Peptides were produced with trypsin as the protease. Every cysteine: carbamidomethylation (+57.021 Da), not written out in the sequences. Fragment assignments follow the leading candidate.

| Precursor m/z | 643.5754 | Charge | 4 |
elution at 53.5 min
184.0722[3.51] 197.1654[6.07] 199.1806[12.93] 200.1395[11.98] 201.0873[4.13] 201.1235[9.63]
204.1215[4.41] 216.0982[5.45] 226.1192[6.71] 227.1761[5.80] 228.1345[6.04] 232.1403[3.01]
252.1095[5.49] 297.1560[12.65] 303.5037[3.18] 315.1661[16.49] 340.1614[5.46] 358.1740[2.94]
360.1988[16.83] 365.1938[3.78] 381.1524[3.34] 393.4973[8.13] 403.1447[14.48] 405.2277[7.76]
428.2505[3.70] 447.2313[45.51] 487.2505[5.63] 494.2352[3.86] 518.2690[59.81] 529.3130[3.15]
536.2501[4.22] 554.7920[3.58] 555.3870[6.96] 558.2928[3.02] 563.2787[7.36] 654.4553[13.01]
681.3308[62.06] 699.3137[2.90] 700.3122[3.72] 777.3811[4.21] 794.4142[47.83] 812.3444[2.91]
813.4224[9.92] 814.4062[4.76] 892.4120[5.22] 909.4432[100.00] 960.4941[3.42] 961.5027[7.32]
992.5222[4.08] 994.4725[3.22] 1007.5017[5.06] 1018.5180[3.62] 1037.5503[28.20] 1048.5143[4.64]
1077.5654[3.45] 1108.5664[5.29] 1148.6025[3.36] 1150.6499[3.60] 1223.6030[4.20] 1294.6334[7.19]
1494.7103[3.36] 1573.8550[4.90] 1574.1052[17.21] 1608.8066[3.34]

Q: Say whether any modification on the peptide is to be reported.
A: None to report.

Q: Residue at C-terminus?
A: R (arginine).

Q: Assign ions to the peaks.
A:
199.1806	int II-CO
200.1395	int AK
201.0873	int AE
201.1235	int SI
216.0982	int ASG
227.1761	int II
228.1345	int IN
232.1403	y2
252.1095	int NH
297.1560	int NSI-H2O
315.1661	int NSI
340.1614	b4-H2O
358.1740	b4
360.1988	y4
365.1938	int INH
381.1524	int NHE
428.2505	int NSII
447.2313	y5
494.2352	int INHE
518.2690	y6
554.7920	y11²⁺
681.3308	y7
777.3811	y8-NH3
794.4142	y8
892.4120	y9-NH3
909.4432	y9
994.4725	y19²⁺
1018.5180	b19-H2O²⁺
1037.5503	y10
1077.5654	b10
1108.5664	y11
1148.6025	b11
1223.6030	y12
1294.6334	y13
1494.7103	y15

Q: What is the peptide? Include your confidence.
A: GVNSIINHELAEADAKDLYASGAGR, firm, 99%

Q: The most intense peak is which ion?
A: The identity of the m/z 909.4432 peak is y9: the last 9 residues (DLYASGAGR), charge 1+.